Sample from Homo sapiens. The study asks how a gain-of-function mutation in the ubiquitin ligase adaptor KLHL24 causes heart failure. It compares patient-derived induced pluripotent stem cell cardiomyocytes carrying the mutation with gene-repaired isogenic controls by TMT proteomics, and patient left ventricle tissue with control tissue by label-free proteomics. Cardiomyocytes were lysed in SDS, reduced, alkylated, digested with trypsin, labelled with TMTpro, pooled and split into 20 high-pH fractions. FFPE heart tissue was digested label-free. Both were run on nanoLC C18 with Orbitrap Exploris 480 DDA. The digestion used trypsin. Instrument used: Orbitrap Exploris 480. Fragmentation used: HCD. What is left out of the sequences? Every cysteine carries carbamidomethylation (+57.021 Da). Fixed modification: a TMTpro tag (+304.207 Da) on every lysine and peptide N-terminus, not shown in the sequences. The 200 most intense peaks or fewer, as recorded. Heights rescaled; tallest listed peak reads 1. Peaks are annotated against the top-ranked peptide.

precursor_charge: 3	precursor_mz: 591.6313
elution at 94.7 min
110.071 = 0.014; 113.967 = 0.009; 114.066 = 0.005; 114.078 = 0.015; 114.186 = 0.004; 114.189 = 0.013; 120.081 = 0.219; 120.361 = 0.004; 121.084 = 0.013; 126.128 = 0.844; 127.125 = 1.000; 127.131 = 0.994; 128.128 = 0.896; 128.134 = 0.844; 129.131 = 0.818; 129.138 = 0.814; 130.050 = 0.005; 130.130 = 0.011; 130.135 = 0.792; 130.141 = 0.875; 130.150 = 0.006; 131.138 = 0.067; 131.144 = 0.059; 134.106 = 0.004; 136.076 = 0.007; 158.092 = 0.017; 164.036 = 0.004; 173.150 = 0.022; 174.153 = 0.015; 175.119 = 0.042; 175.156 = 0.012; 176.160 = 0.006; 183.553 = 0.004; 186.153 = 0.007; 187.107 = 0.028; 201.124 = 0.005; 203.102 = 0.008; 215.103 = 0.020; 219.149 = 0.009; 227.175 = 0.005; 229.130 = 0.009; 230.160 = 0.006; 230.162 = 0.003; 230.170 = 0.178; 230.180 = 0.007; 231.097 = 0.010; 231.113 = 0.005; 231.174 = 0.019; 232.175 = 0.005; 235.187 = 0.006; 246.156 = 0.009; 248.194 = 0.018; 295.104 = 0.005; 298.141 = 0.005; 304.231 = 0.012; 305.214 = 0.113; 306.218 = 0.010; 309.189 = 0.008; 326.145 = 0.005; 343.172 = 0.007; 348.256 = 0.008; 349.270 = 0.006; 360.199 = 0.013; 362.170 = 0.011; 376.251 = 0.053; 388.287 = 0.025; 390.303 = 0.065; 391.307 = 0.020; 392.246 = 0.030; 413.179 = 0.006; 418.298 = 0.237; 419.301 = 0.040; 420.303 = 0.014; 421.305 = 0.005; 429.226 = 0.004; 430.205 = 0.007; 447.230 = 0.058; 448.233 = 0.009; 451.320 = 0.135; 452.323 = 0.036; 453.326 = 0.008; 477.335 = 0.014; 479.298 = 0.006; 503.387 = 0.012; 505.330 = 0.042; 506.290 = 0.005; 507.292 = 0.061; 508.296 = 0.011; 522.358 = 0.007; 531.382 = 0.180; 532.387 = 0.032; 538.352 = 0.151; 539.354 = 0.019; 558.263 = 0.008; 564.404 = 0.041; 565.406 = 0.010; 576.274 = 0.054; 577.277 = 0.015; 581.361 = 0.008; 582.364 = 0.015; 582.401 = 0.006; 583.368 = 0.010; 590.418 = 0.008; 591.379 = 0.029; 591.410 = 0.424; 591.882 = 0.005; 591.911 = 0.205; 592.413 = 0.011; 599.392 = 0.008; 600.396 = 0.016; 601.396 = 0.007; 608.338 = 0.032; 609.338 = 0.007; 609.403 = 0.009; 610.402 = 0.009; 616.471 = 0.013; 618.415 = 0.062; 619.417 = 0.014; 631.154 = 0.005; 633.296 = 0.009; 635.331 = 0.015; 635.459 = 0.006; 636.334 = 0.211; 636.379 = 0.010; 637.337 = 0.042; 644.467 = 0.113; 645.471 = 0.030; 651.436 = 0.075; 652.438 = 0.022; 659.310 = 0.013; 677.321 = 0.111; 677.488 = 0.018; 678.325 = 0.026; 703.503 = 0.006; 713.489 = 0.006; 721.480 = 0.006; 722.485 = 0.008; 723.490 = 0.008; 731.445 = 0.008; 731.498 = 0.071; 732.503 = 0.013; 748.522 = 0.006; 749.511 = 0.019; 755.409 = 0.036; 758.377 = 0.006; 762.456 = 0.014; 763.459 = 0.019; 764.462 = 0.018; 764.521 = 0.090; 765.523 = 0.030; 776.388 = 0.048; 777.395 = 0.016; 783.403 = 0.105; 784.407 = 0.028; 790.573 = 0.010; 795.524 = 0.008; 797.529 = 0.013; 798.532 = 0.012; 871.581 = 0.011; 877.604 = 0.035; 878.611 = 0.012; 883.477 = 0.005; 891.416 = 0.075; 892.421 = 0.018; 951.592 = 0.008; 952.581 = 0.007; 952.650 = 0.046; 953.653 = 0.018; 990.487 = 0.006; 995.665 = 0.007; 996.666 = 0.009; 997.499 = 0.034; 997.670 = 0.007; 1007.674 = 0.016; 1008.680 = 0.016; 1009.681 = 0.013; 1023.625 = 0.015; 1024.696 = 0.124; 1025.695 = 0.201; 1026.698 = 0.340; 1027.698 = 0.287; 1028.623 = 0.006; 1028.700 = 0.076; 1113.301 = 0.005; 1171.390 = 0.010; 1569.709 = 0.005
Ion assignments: imm(F) = 120.081, imm(F)+i = 121.084, reporter = 126.128, reporter = 127.125, reporter = 127.131, reporter = 128.128, reporter = 128.134, reporter = 129.131, reporter = 129.138, reporter = 130.130, reporter = 130.135, reporter = 130.141, reporter = 131.138, reporter = 131.144, y1-17 = 158.092, y1 = 175.119, y2-17 = 229.130, y2 = 246.156, intact tag = 305.214, intact tag+i = 306.218, y3-17 = 343.172, a1 = 348.256, y3 = 360.199, int(FVD) = 362.170, b1 = 376.251, y4-17 = 430.205, y4 = 447.230, y4+i = 448.233, a2 = 479.298, b2 = 507.292, b2+i = 508.296, y5-18 = 558.263, y5 = 576.274, y5+i = 577.277, a3 = 608.338, a3+i = 609.338, b3 = 636.334, b3+i = 637.337, y6-18 = 659.310, y6 = 677.321, y6+i = 678.325, a4 = 755.409, y7-18 = 758.377, y7 = 776.388, y7+i = 777.395, b4 = 783.403, b4+i = 784.407, y8 = 891.416, y8+i = 892.421, y9 = 990.487, b6 = 997.499
Best candidate: AMEFVDVTESNAR (very high)
Molecular formula: C69[13C]7H122N18[15N]2O26S
Calculated mass: 1771.8735 Da
Precursor mass error: -0.8 ppm
Matched intensity: 68%
Backbone bonds with an ion: 12 of 12
Species: Homo sapiens
Observed mass: 1771.872 Da
Order taken from the database: none